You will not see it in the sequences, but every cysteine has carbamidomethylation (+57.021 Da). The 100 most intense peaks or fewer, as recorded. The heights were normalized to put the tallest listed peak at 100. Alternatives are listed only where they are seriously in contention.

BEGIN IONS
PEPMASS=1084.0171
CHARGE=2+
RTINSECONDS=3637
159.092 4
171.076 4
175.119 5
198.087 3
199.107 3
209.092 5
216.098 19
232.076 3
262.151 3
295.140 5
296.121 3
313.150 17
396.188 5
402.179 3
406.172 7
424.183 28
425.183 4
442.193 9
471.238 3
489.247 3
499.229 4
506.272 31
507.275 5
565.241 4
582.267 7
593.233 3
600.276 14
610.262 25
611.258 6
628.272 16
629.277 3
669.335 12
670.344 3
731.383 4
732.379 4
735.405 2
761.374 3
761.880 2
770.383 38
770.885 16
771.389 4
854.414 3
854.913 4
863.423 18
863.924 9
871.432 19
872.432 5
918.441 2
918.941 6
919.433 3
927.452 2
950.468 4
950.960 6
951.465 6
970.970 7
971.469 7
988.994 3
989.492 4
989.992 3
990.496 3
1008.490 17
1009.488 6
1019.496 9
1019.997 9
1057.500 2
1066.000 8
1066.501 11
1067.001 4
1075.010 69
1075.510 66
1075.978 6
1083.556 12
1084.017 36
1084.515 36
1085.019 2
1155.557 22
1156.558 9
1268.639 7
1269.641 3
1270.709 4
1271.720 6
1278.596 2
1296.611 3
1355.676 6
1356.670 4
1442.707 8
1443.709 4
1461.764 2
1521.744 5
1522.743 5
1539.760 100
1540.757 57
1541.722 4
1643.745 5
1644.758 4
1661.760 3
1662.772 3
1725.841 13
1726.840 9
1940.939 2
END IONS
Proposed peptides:
1. EPSQWPSSIFHTTYPFSR	99%
Modified residues: none
Molecular formula: C101H139N25O29
Monoisotopic mass: 2166.0171 Da
Matched intensity: 84%
Cleavages seen: 16 of 17
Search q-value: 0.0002
Species: Psylliodes chrysocephalus
Order taken from the database: P15-F16
Peak identities:
| m/z | ion |
|---|---|
| 175.119 | y1 |
| 262.151 | y2 |
| 506.272 | y4 |
| 669.335 | y5 |
| 770.383 | y6 |
| 871.432 | y7 |
| 1008.490 | y8 |
| 1155.557 | y9 |
| 1268.639 | y10 |
| 1355.676 | y11 |
| 1442.707 | y12 |
| 1539.760 | y13 |
| 1725.841 | y14 |
| 863.423 | y14 2+ |
| 927.452 | y15 2+ |
| 1940.939 | y16 |
| 970.970 | y16 2+ |
| 1019.496 | y17 2+ |
| 442.193 | b4 |
| 628.272 | b5 |
| 1296.611 | b11 |
| 1661.760 | b14 |
| 489.247 | y4-NH3 |
| 1521.744 | y13-H2O |
| 761.374 | y13-H2O 2+ |
| 854.913 | y14-NH3 2+ |
| 918.441 | y15-H2O 2+ |
| 918.941 | y15-NH3 2+ |
| 209.092 | b2-H2O |
| 296.121 | b3-H2O |
| 424.183 | b4-H2O |
| 610.262 | b5-H2O |
| 1278.596 | b11-H2O |
| 1643.745 | b14-H2O |
| 199.107 | a2 |
| 600.276 | a5 |
| 1075.010 | prec-H2O 2+ |
| 1084.017 | prec 2+ |
| 198.087 | SQ-H2O internal |
| 216.098 | SQ internal |
| 295.140 | PSQ-H2O internal |
| 313.150 | PSQ internal |
| 402.179 | SQW internal |
| 499.229 | PSQW internal |
| 159.092 | immonium W |
| 425.183 | b4-H2O 13C |
| 507.275 | y4 13C |
| 629.277 | b5 13C |
| 670.344 | y5 13C |
| 761.880 | y13-H2O 2+ 13C |
| 771.389 | y6 13C |
| 863.924 | y14 2+ 13C |
| 872.432 | y7 13C |
| 971.469 | y16 2+ 13C |
| 1009.488 | y8 13C |
| 1019.997 | y17 2+ 13C |
| 1075.510 | prec-H2O 2+ 13C |
| 1084.515 | prec 2+ 13C |
| 1085.019 | prec 2+ 13C2 |
| 1156.558 | y9 13C |
| 1269.641 | y10 13C |
| 1356.670 | y11 13C |
| 1443.709 | y12 13C |
| 1522.743 | y13-H2O 13C |
| 1540.757 | y13 13C |
| 1644.758 | b14-H2O 13C |
| 1662.772 | b14 13C |
| 1726.840 | y14 13C |

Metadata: The biological material was derived from Psylliodes chrysocephalus. Recorded for this sample: material: whole body, adult females (pool of 4). Protease: trypsin. Tandem mass spectra were obtained on Q Exactive by means of HCD fragmentation.